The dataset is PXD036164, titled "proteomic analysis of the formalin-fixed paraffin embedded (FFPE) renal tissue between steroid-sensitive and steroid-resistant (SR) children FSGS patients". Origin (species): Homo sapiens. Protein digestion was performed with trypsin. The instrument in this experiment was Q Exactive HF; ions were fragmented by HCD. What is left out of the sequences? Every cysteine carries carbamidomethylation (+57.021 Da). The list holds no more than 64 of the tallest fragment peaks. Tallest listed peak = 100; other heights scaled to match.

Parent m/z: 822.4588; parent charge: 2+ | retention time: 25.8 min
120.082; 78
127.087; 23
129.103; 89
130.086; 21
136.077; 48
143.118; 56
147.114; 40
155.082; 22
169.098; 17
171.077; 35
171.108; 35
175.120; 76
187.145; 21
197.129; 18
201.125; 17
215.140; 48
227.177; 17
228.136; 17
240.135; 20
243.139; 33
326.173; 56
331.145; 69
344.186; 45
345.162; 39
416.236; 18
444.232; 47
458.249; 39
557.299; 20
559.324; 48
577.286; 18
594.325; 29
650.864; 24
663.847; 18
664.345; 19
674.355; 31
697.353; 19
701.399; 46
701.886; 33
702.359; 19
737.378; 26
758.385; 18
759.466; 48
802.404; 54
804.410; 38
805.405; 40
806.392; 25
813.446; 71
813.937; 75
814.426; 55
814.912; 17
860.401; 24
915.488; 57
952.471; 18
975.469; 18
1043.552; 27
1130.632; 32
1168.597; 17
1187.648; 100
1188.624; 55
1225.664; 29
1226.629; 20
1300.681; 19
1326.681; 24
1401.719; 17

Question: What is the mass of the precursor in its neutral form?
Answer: 1642.903 Da = 2 × (m/z − 1.00728).

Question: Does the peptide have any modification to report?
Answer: No reportable modification.

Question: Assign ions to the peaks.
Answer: [(175.120, "y1"), (559.324, "y5"), (674.355, "y6"), (802.404, "y7"), (915.488, "y8"), (458.249, "y8++"), (1130.632, "y10"), (1187.648, "y11"), (594.325, "y11++"), (650.864, "y12++"), (701.399, "y13++"), (243.139, "b2"), (344.186, "b3"), (557.299, "y10-NH3++"), (326.173, "b3-H2O"), (215.140, "a2"), (813.446, "p-H2O++"), (813.937, "p-NH3++")]

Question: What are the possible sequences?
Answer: ELTIGSKLQDAEIAR
Est. probability: 0.99

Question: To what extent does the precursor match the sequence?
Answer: Computed m/z 822.4518, giving +8.5 ppm error.

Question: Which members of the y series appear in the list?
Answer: y1, y5, y6, y7, y8, y10, y11, y12 and y13.

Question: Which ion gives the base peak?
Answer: The ion at m/z 1187.648 is y11, corresponding to the last 11 residues (GSKLQDAEIAR), charge 1+.